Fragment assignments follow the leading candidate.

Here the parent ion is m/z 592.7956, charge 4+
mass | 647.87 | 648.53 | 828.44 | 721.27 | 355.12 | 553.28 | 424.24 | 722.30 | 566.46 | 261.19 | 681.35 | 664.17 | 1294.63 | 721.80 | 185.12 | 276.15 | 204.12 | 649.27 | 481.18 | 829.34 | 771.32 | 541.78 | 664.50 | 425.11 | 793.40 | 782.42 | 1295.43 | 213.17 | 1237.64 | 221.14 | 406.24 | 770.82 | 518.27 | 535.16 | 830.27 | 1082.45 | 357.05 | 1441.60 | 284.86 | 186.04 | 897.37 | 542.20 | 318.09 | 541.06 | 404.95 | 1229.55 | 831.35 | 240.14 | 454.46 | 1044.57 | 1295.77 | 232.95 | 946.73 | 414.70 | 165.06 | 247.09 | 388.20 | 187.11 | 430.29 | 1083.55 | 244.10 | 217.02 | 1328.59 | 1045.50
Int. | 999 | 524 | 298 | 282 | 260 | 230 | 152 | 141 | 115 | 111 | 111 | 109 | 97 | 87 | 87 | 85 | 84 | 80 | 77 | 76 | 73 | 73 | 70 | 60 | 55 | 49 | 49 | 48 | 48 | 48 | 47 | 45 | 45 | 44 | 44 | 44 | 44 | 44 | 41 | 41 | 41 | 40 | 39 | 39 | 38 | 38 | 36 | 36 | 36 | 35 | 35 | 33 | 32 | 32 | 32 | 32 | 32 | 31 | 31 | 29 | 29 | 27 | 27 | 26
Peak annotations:
- y2 +GK, 204.12
- y3 +G, 261.19
- y4 +Y, 424.24
- y5 +E, 553.28
- y6 +Q, 681.35
- y7 +F, 828.44
- y7++, 414.70
- b2 +IV, 213.17
- b10, 1294.63
- b10++, 647.87
- b11 +F, 1441.60
- b11++, 721.27
- b12++ +V, 770.82
- y4-H2O, 406.24
- a2, 185.12
- y4 M+1, 425.11
- y7 M+1, 829.34
Match: IVK[+57.0215]DFREYADFVFQEYGGK
Confidence: 0.25
Other candidates: IVKDFREYAD[+57.0215]FVFQEYGGK - 0.15; [+57.0215]-IVKDFREYADFVFQEYGGK - 0.15; IVKDFRE[+57.0215]YADFVFQEYGGK - 0.10

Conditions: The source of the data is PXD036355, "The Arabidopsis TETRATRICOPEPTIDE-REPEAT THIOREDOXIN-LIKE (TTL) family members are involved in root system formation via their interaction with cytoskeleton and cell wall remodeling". The sample material stems from Arabidopsis thaliana. Digestion enzyme: trypsin. Data acquired on Orbitrap Fusion. MS2 resolution: low (0.5 m/z tolerance).